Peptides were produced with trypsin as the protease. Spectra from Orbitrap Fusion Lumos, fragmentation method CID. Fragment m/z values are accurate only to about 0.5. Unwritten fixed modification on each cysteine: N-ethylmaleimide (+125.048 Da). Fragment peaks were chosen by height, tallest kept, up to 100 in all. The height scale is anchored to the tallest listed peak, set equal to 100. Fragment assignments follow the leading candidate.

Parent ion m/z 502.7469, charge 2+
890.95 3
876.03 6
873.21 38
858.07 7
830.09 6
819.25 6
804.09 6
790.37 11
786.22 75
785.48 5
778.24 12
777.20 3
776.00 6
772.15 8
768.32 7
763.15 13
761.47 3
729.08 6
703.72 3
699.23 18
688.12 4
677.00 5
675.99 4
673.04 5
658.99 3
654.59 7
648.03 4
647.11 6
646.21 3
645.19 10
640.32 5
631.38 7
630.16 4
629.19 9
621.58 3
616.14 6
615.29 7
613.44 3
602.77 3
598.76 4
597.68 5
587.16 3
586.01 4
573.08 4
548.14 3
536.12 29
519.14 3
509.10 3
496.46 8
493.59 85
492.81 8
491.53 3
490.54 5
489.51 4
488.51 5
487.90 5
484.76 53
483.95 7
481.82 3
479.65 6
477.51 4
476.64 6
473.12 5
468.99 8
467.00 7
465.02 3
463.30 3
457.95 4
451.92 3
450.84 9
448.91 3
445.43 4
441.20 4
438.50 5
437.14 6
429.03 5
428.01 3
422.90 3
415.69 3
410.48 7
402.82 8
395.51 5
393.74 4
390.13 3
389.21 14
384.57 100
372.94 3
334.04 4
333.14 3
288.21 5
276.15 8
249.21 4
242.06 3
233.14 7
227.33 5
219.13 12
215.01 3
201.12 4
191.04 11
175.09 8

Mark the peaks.
m/z 384.57: y6-H2O^2
m/z 493.59: prec-H2O^2
m/z 786.22: y6
m/z 873.21: y7
m/z 536.12: y4
m/z 699.23: y5
m/z 389.21: y3
m/z 219.13: b2
m/z 191.04: a2
m/z 450.84: b4-H2O
m/z 175.09: y1
m/z 276.15: y2
m/z 468.99: b4
m/z 390.13: y3 M+1
m/z 451.92: b4-H2O M+1

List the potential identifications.
MSSYFLTR, 99%

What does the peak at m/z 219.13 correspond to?
m/z: 219.13 | Ion: b2 | Description: the first 2 residues (MS), charge 1+